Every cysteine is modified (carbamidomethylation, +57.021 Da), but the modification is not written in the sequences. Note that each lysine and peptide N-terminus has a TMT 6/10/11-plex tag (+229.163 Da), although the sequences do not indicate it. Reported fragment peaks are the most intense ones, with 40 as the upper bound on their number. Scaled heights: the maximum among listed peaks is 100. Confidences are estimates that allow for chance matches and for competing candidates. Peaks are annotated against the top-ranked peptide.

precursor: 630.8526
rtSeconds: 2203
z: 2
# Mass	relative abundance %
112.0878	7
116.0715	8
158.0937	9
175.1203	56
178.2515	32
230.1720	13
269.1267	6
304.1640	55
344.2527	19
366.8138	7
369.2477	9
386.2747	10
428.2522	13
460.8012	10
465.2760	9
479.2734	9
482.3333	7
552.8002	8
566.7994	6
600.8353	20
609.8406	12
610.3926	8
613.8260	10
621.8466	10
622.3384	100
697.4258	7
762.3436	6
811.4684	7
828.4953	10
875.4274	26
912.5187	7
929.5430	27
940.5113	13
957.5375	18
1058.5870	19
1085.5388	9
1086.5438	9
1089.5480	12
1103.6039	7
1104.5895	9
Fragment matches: y1 +R = 175.12 | y2 +E = 304.16 | y6 = 762.34 | y7 +L = 875.43 | b1 +R = 386.27 | b5 = 828.50 | b6 +E = 957.54 | b6++ = 479.27 | y1-NH3 = 158.09 | b2-NH3 = 482.33 | b3-NH3 = 610.39 | b4-NH3 = 697.43 | b5-NH3 = 811.47 | b6-NH3 = 940.51 | a6 = 929.54 | precursor-H2O++ = 621.85 | precursor-NH3++ = 622.34 | imm. R-NH3 = 112.09 | whole tag = 230.17
Peptide call: RLQSNEER
How sure: 0.98
Lower-ranked matches: none found
Mods: only the fixed ones | Theoretical neutral mass: 1259.6785 Da | Mass error: +9.6 ppm | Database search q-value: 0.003 | From protein: Arginine--tRNA ligase (argS, B8FZ89) | Measured neutral mass: 1259.691 Da | Order not fixed by the main ion series: Q3-N5

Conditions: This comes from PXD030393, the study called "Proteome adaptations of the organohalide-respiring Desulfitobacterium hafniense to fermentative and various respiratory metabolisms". Sample: Desulfitobacterium hafniense DCB-2. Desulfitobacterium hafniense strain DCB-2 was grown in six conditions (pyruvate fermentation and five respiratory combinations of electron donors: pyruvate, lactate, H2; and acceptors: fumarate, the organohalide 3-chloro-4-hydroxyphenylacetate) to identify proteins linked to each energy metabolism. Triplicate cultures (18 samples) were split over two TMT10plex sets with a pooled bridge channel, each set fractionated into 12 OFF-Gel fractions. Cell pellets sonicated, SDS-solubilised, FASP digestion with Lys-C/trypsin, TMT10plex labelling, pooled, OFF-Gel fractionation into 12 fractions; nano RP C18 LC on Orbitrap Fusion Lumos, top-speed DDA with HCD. Recorded for this sample: strain: DCB-2; material: cells; extract: OFF-Gel peptide fraction; fraction: 07. Peptides were generated by digestion with trypsin. Precursors were fragmented using HCD; instrument: Orbitrap Fusion Lumos.